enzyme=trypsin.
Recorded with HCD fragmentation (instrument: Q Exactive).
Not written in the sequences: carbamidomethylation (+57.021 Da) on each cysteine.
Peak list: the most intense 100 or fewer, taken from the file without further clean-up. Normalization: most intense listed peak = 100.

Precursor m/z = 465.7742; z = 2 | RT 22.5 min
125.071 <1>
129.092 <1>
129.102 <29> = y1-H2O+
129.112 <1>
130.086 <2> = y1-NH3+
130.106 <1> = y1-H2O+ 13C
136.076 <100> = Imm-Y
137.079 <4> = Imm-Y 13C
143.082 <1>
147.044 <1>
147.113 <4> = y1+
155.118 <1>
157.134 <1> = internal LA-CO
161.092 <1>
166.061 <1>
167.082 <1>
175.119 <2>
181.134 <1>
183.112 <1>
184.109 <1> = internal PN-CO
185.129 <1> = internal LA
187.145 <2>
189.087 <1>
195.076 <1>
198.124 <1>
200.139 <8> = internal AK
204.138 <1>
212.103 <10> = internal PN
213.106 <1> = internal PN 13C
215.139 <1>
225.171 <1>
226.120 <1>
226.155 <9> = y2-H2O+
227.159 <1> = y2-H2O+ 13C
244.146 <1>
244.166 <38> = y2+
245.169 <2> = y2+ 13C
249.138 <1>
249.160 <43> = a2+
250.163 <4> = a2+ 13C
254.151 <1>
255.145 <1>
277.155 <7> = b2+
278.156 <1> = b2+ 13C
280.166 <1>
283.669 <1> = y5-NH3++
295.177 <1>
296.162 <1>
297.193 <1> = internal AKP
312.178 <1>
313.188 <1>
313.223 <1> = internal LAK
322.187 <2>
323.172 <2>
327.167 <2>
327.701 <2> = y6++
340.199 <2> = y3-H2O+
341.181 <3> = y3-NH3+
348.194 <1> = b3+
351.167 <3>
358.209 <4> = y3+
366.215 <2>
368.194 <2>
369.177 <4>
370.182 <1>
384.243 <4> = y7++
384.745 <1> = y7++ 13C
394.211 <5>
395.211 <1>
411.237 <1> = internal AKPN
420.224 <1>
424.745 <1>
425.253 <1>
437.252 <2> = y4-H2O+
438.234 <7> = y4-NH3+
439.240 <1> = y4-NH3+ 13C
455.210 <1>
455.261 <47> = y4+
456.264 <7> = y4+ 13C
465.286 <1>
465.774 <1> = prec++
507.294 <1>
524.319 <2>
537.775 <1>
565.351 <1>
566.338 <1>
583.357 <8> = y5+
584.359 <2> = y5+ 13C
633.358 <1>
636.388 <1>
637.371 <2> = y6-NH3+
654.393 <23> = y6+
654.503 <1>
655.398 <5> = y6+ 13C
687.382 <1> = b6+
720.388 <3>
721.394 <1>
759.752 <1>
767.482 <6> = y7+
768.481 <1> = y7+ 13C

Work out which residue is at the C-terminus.
K, that is, lysine.

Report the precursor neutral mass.
The calculation (m/z − 1.00728) × 2 returns 929.534 Da.

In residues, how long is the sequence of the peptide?
Its length is 8 residues.

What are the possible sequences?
{"YLAKPNPK": "99%"}

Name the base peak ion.
Peak m/z 136.076 -> Imm-Y: the immonium ion of tyrosine.